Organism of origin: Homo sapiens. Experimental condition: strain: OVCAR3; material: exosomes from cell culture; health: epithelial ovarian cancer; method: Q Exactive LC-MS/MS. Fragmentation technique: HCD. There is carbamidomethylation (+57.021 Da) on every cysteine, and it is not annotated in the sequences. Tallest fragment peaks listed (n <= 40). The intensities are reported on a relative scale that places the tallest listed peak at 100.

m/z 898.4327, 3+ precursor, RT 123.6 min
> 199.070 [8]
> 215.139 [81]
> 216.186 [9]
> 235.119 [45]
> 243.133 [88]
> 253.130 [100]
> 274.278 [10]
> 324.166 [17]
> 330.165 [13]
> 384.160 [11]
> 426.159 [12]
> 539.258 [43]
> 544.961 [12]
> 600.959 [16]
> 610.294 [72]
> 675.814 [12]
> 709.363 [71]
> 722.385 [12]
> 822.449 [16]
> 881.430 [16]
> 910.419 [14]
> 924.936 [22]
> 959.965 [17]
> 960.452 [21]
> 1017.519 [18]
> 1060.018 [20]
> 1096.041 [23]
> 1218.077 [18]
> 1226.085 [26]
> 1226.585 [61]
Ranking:
* IESSSASLAN(deam)GHTLDLNCLVASQAPH (0.80)
* IESSSASLANGHTLDLN(deam)CLVASQAPH (0.10)
These differ only in where the modification sits.
Protein: Basement membrane-specific heparan sulfate proteoglycan core protein (HSPG2, P98160)
Residues: 2538-2563
Species: Homo sapiens
Precursor neutral mass: 2692.276 Da
Ions assigned for the first candidate: 215.139 is a2; 235.119 is y2-H2O; 243.133 is b2; 253.130 is y2; 324.166 is y3; 330.165 is b3; 539.258 is y5; 610.294 is y6; 709.363 is y7; 822.449 is y8; 959.965 is y18(2+); 1060.018 is y20(2+); 1226.085 is y24(2+); 1226.585 is y24(2+) M+1